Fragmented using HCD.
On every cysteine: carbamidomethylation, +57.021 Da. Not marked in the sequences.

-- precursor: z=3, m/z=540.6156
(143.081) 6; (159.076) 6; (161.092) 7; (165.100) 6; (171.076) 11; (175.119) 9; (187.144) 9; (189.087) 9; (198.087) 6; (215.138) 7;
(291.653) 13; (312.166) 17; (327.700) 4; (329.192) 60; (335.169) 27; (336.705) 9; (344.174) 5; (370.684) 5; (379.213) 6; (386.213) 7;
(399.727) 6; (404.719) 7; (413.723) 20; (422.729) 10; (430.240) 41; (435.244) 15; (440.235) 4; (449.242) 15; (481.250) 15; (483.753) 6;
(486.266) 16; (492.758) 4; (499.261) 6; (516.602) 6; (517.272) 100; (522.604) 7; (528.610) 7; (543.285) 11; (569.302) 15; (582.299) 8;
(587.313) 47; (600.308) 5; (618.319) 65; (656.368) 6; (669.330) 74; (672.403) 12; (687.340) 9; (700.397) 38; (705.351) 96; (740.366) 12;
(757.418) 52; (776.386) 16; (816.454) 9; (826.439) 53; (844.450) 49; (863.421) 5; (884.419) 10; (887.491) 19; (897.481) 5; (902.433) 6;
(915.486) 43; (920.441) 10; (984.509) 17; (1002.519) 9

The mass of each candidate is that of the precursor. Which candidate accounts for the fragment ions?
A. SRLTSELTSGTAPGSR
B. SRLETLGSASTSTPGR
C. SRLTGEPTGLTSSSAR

Answer B: SRLETLGSASTSTPGR. How many b and y ions match? 1 for A, 19 for B and 2 for C.

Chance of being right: 99%
What each peak is:
int(SA)	159.076
int(ST-CO)	161.092
y3++	165.100
int(ST-H2O)	171.076
y1	175.119
int(TL-CO)	187.144
int(ST)	189.087
int(TL)	215.138
y3-NH3	312.166
y3	329.192
y7-H2O++	344.174
b7++	379.213
b8-H2O++	413.723
b8++	422.729
y4	430.240
b9-H2O++	449.242
b4	486.266
b10-H2O++	492.758
y5-H2O	499.261
y5	517.272
b11-H2O++	543.285
b5-H2O	569.302
b5	587.313
y6-H2O	600.308
y6	618.319
a6	672.403
y7-H2O	687.340
b6	700.397
y7	705.351
b7	757.418
y8	776.386
a8	816.454
b8-H2O	826.439
b8	844.450
y9	863.421
a9	887.491
b9-H2O	897.481
y10-H2O	902.433
b9	915.486
y10	920.441
b10-H2O	984.509
b10	1002.519